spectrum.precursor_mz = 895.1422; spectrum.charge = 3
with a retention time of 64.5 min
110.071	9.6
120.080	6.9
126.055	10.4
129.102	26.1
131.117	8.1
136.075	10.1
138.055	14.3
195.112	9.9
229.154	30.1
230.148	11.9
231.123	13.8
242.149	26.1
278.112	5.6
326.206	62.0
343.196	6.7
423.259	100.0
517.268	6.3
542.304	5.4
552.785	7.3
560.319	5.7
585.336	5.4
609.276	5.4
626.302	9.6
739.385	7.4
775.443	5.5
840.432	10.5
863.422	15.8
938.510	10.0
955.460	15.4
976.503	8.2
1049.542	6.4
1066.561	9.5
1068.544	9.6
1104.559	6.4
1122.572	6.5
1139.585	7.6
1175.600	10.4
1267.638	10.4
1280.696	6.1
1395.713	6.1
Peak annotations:
y2	229.154
y3	326.206
y4	423.259
y5	560.319
y7	775.443
y8	938.510
y9	1066.561
y11	1280.696
y12	1395.713
b2	242.149
b3	343.196
b5	585.336
b7	863.422
b8	976.503
b9++	517.268
b10	1104.559
b10++	552.785
b11	1175.600
y9-NH3	1049.542
b20-NH3++	1122.572
int PP	195.112
int TK	230.148
int NY	278.112
imm H	110.071
imm Y	136.075
Best candidate: LQTKNYDIGAALDTIQYSKHPPPL
Chance of being right: 0.99
Other candidates: n/a
Calculated monoisotopic mass: 2682.4017 Da; Explained intensity: 71%; Protein: Sequestosome-1 (SQSTM1, Q13501); Position in protein: 417-440; Species: Homo sapiens; Precursor neutral mass: 2682.405 Da

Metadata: Sample from Homo sapiens. Sample conditions: material: tumor tissue; clinical group: clear cell renal cell carcinoma; extract: HLA class II peptides (Tü39 and L243 immunoprecipitation). Which protease was used? None; the peptides were measured undigested. Instrument and fragmentation method: LTQ Orbitrap, HCD.